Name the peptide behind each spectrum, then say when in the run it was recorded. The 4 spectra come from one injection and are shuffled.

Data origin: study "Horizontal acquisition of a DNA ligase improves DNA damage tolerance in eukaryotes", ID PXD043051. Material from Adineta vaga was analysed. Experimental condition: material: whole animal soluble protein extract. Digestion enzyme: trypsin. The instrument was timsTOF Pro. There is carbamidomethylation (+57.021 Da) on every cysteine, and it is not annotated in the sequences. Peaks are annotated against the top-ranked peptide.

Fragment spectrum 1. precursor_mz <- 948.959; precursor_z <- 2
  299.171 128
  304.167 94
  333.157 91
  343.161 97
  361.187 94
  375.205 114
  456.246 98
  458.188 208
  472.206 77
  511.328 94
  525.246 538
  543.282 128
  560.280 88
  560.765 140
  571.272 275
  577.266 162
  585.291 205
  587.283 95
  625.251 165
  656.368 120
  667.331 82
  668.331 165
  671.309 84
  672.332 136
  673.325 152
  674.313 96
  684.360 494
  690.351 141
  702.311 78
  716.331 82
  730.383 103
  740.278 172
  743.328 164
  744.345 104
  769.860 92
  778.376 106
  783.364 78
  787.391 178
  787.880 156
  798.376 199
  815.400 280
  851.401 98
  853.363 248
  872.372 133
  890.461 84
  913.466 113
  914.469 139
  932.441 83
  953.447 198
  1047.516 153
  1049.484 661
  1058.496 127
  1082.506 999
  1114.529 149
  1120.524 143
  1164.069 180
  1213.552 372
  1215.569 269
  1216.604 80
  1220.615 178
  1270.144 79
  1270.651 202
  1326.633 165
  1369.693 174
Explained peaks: 343.161 = b3, 456.246 = int. NDLL, 458.188 = b4, 472.206 = int. ENDL, 571.272 = b5, 667.331 = b6-NH3, 684.360 = b6, 743.328 = y5, 798.376 = b7-NH3, 815.400 = b7, 872.372 = y6, 1082.506 = y8, 1213.552 = y9, 1326.633 = y10
Top hit: VENDLLMPLENFCFR (confidence 99%)
Recorded at 91.7 min

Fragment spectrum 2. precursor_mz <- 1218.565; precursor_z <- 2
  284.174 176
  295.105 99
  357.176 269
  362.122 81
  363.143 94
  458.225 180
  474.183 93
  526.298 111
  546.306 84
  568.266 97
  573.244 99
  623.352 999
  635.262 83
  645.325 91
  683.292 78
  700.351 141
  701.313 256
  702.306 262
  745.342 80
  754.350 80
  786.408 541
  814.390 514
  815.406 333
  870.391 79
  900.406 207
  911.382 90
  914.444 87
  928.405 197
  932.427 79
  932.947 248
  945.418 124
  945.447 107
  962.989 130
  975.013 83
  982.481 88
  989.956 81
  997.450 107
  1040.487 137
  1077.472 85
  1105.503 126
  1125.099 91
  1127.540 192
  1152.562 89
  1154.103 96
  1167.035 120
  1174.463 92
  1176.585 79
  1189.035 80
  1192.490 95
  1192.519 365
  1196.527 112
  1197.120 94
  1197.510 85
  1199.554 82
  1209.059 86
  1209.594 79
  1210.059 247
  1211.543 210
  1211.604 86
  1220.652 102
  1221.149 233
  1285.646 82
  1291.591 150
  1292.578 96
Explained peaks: 284.174 = y2, 357.176 = b3, 458.225 = b4, 474.183 = int. ETDQ, 526.298 = y4, 573.244 = b5, 623.352 = y5, 683.292 = b6-H2O, 701.313 = b6, 786.408 = y6, 814.390 = b7, 928.405 = b8-NH3, 932.427 = y15++, 945.447 = b8, 989.956 = y16++, 1040.487 = y17++, 1077.472 = y8, 1127.540 = b10-H2O, 1152.562 = y19-H2O++, 1192.519 = y9, 1210.059 = prec-NH3++, 1291.591 = y10
Top hit: NLETDQIMSIVDCMYPLEHK (confidence 99%)
Recorded at 90.8 min

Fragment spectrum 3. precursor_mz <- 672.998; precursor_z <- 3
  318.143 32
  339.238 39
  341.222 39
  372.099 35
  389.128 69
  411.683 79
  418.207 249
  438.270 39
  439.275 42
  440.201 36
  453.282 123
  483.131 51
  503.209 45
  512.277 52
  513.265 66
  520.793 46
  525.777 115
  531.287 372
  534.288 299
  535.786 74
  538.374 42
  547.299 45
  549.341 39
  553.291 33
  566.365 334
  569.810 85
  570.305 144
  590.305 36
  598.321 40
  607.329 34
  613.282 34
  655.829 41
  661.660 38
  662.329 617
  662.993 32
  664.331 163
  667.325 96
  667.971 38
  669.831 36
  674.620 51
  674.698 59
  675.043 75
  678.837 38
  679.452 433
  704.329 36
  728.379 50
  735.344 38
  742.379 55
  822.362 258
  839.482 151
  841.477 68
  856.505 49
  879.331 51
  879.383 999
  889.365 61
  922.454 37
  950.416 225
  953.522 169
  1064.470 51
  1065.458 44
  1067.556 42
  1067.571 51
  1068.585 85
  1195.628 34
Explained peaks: 339.238 = b3, 341.222 = int. LNI, 389.128 = int. CNN, 411.683 = y6++, 418.207 = y3, 438.270 = int. PLNI, 440.201 = y7++, 453.282 = b4, 525.777 = b9-NH3++, 531.287 = y4, 534.288 = b9++, 538.374 = a5, 549.341 = b5-NH3, 566.365 = b5, 569.810 = b10++, 598.321 = b11++, 662.329 = y5, 667.325 = prec-NH3+++, 669.831 = b12-NH3++, 679.452 = b6, 735.344 = b13-NH3++, 822.362 = y6, 839.482 = b7, 879.383 = y7, 950.416 = y8, 953.522 = b8, 1064.470 = y9, 1067.571 = b9, 1195.628 = b11
Top hit: KPLNILCNNAGCMINER (confidence 99%)
Recorded at 46.5 min

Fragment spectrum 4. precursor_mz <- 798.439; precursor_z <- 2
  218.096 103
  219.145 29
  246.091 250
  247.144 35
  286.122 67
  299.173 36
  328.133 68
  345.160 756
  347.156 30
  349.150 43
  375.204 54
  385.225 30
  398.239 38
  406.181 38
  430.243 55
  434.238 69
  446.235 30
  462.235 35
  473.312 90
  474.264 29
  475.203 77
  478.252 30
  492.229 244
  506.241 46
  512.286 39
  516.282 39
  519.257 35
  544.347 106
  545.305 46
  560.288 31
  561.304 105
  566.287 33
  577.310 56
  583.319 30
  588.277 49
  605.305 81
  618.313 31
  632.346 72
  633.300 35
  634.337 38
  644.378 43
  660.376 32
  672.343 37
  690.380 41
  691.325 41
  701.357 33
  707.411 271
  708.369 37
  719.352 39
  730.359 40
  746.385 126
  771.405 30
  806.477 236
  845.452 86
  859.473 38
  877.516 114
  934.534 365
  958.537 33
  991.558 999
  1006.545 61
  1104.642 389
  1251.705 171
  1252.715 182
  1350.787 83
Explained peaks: 218.096 = a2, 246.091 = b2, 247.144 = int. VF, 299.173 = int. ANL, 328.133 = b3-NH3, 345.160 = b3, 349.150 = int. YAN, 375.204 = int. FLGG, 398.239 = int. ANLV, 462.235 = int. YANL, 473.312 = y4, 475.203 = b4-NH3, 492.229 = b4, 544.347 = y5, 588.277 = b5-NH3, 605.305 = b5, 690.380 = y6-NH3, 707.411 = y6, 719.352 = b7, 806.477 = y7, 877.516 = y8, 934.534 = y9, 991.558 = y10, 1104.642 = y11, 1251.705 = y12, 1252.715 = y12 iso1, 1350.787 = y13
Top hit: NMVFLGGAVYANLVK (confidence 99%)
Recorded at 80.4 min